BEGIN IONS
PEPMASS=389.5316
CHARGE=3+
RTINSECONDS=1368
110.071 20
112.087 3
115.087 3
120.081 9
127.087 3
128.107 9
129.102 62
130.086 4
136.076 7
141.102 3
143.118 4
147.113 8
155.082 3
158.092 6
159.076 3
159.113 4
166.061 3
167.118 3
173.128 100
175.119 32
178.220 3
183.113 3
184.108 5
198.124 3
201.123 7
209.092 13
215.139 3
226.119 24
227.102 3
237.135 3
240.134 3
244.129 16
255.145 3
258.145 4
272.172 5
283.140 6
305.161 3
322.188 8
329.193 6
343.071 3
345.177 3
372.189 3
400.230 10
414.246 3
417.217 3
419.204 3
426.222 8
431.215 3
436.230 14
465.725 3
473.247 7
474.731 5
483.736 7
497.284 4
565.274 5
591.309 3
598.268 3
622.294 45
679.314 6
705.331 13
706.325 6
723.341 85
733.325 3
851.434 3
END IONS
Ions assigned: 112.087 = imm(R-NH3), 120.081 = imm(F), 158.092 = y1-NH3, 159.076 = int(TG), 173.128 = a2, 175.119 = y1, 183.113 = b2-H2O, 201.123 = b2, 244.129 = int(DK), 283.140 = y4++, 305.161 = y2-NH3, 322.188 = y2, 345.177 = int(DKT), 417.217 = y7-H2O++, 419.204 = y3-NH3, 426.222 = y7++, 436.230 = y3, 474.731 = y8-H2O++, 483.736 = y8++, 565.274 = y4, 622.294 = y5, 705.331 = y6-H2O, 723.341 = y6, 851.434 = y7
Proposed sequence: SIDKTGENFR, 99%
Modified residues: none; Elemental formula: C49H79N15O18; Precursor error: +0.2 ppm; Share of listed intensity explained: 59%; Bond coverage: 8 of 9; Organism: Homo sapiens; Observed mass: 1165.573 Da; Peptide ends: one end was not made by the enzyme; Residues the ladder does not order: S1-I2

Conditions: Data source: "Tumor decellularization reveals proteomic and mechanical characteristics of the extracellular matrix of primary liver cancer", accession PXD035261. Taxon: Homo sapiens. For digestion, trypsin was used. Recorded with HCD fragmentation (instrument: Orbitrap Fusion Lumos).